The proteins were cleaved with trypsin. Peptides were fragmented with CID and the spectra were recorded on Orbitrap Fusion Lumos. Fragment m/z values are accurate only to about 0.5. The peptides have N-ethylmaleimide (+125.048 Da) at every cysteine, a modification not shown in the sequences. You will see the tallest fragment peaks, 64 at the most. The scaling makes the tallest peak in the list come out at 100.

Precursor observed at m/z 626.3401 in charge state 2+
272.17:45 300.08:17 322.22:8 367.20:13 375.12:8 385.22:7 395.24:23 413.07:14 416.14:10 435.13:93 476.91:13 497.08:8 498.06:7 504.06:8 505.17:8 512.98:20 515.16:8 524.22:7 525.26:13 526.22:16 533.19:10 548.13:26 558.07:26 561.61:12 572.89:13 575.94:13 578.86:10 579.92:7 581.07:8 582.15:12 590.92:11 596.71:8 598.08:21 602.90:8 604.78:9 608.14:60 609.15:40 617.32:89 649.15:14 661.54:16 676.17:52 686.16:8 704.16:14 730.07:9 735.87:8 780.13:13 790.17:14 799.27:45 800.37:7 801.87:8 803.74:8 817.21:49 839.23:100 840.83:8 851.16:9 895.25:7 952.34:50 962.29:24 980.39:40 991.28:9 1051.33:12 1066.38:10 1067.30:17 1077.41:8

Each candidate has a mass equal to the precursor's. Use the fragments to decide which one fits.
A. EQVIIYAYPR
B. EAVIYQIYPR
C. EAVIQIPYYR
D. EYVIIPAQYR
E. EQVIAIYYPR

B (EAVIYQIYPR). Matched b and y ions stand at 8 for A, 17 for B, 10 for C, 3 for D and 9 for E.

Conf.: 99%
What each peak is: y3 (435.13); y4 (548.13); y5 (676.17); y6 (839.23); y7 (952.34); y8 (1051.33); y8(2+) (526.22); y9(2+) (561.61); b3 (300.08); b4 (413.07); b6 (704.16); b7 (817.21); b8 (980.39); b9 (1077.41); b5-H2O (558.07); b6-H2O (686.16); b7-H2O (799.27); b8-H2O (962.29); a4 (385.22); y2 or a3 (272.17); prec-H2O(2+) (617.32)